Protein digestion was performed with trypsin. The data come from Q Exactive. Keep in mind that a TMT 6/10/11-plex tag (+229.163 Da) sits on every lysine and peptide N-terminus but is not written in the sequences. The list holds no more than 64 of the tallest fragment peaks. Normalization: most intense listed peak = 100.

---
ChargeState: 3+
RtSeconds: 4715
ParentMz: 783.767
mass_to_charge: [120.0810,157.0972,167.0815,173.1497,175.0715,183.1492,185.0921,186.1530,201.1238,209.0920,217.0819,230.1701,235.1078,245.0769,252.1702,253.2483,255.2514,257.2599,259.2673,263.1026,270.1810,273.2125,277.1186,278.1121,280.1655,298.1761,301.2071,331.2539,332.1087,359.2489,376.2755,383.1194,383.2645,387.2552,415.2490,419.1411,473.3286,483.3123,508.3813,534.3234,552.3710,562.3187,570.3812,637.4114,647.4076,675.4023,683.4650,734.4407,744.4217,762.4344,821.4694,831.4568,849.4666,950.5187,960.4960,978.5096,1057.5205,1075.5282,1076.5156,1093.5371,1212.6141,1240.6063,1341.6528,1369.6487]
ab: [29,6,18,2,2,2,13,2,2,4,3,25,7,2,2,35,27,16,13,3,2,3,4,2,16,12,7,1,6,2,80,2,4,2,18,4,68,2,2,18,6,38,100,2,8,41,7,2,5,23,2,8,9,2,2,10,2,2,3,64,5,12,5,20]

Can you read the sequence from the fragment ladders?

A neutral mass of 2348.279 Da follows from the precursor at m/z 783.767 with charge 3+.

y-ion series, C-terminus onward, starting at 19.018 (water plus a proton):
y1 376.2755: +357.2577 = K(+229.16)
y2 473.3286: +97.0531 = P
y3 570.3812: +97.0526 = P
y4 683.4650: +113.0838 = L/I
How far from the last y ion to MH+? 1665.82 = a gap of unknown composition

Series: b; read from: N-terminus; start: a proton (1.007):
b1 301.2071: +300.1998 = A with the terminal +229.16
b2 415.2490: +114.0419 = N
b3 562.3187: +147.0697 = F
b4 675.4023: +113.0836 = L/I
b5 762.4344: +87.0321 = S
b6 849.4666: +87.0322 = S
b7 978.5096: +129.0430 = E
b8 1093.5371: +115.0275 = D
b9 1240.6063: +147.0692 = F
b10 1369.6487: +129.0424 = E

b 1369.6487 plus y 683.4650 differs from the neutral mass plus two protons by 297.18 = a gap of unknown composition

Partial sequence: ANFLSSEDFE(297.18 Da)LPPK. Each L may be isoleucine.

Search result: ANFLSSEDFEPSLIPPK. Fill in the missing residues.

297.18 = PSL (calculated 297.169)
Whole peptide: calculated 2348.267 Da, measured 2348.279.

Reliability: 99%
Peaks accounted for: Imm-F 120.0810 | int(PS-CO) 157.0972 | int(PS-H2O) 167.0815 | int(SS) 175.0715 | int(PS) 185.0921 | int(LS) 201.1238 | int(SE) 217.0819 | intact tag 230.1701 | int(DF-CO) 235.1078 | int(ED) 245.0769 | int(DF) 263.1026 | a1 273.2125 | int(FE) 277.1186 | int(PSL-H2O) 280.1655 | int(PSL) 298.1761 | b1 301.2071 | int(SED) 332.1087 | y1-NH3 359.2489 | y1 376.2755 | a2 387.2552 | b2 415.2490 | int(SSED) 419.1411 | y2 473.3286 | a3 534.3234 | y3-H2O 552.3710 | b3 562.3187 | y3 570.3812 | a4 647.4076 | b4 675.4023 | y4 683.4650 | a5 734.4407 | b5-H2O 744.4217 | b5 762.4344 | a6 821.4694 | b6-H2O 831.4568 | b6 849.4666 | a7 950.5187 | b7-H2O 960.4960 | b7 978.5096 | b8-H2O 1075.5282 | b8-NH3 1076.5156 | b8 1093.5371 | a9 1212.6141 | b9 1240.6063 | a10 1341.6528 | b10 1369.6487